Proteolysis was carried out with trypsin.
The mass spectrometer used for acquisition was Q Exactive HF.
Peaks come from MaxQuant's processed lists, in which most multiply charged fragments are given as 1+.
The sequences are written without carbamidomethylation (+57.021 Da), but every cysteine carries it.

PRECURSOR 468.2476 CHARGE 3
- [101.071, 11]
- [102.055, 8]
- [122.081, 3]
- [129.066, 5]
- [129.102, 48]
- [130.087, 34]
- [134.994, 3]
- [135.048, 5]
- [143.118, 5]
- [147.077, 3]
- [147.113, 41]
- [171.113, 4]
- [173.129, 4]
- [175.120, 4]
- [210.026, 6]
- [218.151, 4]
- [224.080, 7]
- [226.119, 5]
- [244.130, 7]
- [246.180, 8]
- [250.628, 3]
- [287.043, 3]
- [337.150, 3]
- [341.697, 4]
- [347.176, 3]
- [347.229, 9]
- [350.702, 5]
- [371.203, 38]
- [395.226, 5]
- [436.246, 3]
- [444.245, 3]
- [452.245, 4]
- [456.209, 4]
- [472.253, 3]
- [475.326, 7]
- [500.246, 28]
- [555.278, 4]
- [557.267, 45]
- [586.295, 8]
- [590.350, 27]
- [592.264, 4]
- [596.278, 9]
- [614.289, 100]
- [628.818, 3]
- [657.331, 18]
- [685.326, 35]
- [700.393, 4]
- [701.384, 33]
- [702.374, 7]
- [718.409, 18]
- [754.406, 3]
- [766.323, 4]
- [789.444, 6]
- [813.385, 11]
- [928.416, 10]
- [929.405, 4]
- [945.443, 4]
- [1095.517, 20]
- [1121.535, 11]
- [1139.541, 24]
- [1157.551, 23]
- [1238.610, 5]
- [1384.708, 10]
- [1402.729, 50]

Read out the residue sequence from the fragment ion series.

The precursor ion (m/z 468.2476, charge 3+) has a neutral mass of 1401.721 Da.

y ions in order from the C-terminus, measured from water plus a proton (19.018):
y1 147.113: +128.095 = K
y2 246.180: +99.067 = V
y3 347.229: +101.049 = T
y4 475.326: +128.097 = K
y5 590.350: +115.024 = D
y6 718.409: +128.059 = Q
y7 789.444: +71.035 = A
Taking the last y ion from MH+ leaves 613.28 = a gap (residues unknown)

b ions in order from the N-terminus, measured from a proton (1.007):
b 371.203: +370.196 = a gap (residues unknown)
b 500.246: +129.043 = E
b 557.267: +57.021 = G
b 614.289: +57.022 = G
b 685.326: +71.037 = A
b 813.385: +128.059 = Q
b 928.416: +115.031 = D
b 1157.551: +229.135 = a gap, perhaps K + T
MH+ - H2O - last b ion: 227.17 = a gap, perhaps K + V

These singly charged ions give only part of the sequence: <gap 370.196>EGGAQDKTVK.

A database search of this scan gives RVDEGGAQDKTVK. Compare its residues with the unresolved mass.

RVD weighs 370.196, for the gap of 370.196.
Total: 1401.721 Da calculated, 1401.721 Da from the precursor.

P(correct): 0.99
Fragment assignments:
101.07	imm(Q)
102.06	imm(E)
129.07	internal-GA
129.10	y1-H2O
130.09	y1-NH3
147.11	y1
244.13	internal-DK
246.18	y2
250.63	b4++
347.23	y3
350.70	y6-H2O++
371.20	b3
395.23	y7++
444.25	internal-DKTV
452.25	y9++
472.25	a4
475.33	y4
500.25	b4
557.27	b5
586.30	a6
590.35	y5
596.28	b6-H2O
614.29	b6
628.82	b12++
657.33	a7
685.33	b7
700.39	y6-H2O
701.38	y6-NH3
718.41	y6
789.44	y7
813.39	b8
928.42	b9
1139.54	b11-H2O
1157.55	b11
1238.61	b12-H2O
1402.73	precursor